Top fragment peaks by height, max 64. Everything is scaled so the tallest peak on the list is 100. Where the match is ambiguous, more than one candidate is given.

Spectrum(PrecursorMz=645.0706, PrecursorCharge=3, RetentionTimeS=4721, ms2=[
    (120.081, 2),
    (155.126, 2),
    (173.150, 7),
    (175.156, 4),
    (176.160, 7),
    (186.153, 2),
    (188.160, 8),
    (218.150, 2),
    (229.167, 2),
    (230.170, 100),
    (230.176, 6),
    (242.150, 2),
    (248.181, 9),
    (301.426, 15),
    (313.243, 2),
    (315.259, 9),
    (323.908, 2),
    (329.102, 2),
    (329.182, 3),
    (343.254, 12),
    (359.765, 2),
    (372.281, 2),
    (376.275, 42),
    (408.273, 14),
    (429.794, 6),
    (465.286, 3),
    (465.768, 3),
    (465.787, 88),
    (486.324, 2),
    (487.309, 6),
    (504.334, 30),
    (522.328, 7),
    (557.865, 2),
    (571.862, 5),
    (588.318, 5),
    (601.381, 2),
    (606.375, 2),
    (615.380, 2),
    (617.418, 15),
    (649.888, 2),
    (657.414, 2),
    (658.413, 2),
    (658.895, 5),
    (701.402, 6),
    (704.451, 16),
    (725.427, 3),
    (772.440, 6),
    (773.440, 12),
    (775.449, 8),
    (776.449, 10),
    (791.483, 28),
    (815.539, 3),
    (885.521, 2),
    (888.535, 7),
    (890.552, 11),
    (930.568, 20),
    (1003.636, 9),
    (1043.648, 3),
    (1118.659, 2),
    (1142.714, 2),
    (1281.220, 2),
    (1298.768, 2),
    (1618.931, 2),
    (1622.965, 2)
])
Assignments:
376.275,y1 +K(+229.16)
504.334,y2 +Q
617.418,y3 +L
704.451,y4 +S
791.483,y5 +S
890.552,y6 +V
1003.636,y7 +I
1118.659,y8 +D
343.254,b1 +(+229.16)-I
815.539,b3 +K(+229.16)D
408.273,b3++
930.568,b4 +D
465.787,b4++
1043.648,b5 +I
522.328,b5++
1142.714,b6 +V
571.862,b6++
615.380,b7++ +S
658.895,b8++ +S
486.324,y2-H2O
487.309,y2-NH3
606.375,b7-H2O++
1298.768,b8-H2O
649.888,b8-H2O++
315.259,a1
242.150,int(LQ)
329.182,int(SLQ)
588.318,int(K(+229.16)DD)
701.402,int(K(+229.16)DDI)
230.170,tag ion
Best candidate: (+229.16)-IK(+229.16)DDIVSSLQK(+229.16)
Reliability: firm
Mods: a TMT 6/10/11-plex tag on the N-terminus, a TMT 6/10/11-plex tag on K2 and a TMT 6/10/11-plex tag on K11
Theoretical neutral mass: 1932.1864 Da
Mass error: +1.8 ppm
Explained intensity: 75%
Bonds covered: 9 of 10
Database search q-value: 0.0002
Protein match: Protein FAM81A (Fam81a, Q3UXZ6)
Measured neutral mass: 1932.190 Da
Order not fixed by the main ion series: K2-D3

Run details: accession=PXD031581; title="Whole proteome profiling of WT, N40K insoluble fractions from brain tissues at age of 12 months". Material from Mus musculus was analysed. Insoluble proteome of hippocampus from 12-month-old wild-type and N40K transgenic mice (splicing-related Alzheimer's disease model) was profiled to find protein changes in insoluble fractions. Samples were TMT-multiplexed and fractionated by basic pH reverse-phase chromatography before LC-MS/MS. Sample conditions: run type: fraction series; material: hippocampus; time: 12 months of age; extract: RIPA-insoluble fraction (8 M urea, 2% SDS); tmt mix: wild type and N40K transgenic; fraction: 25. The peptides come from proteins digested with trypsin. Setup: Q Exactive HF, HCD.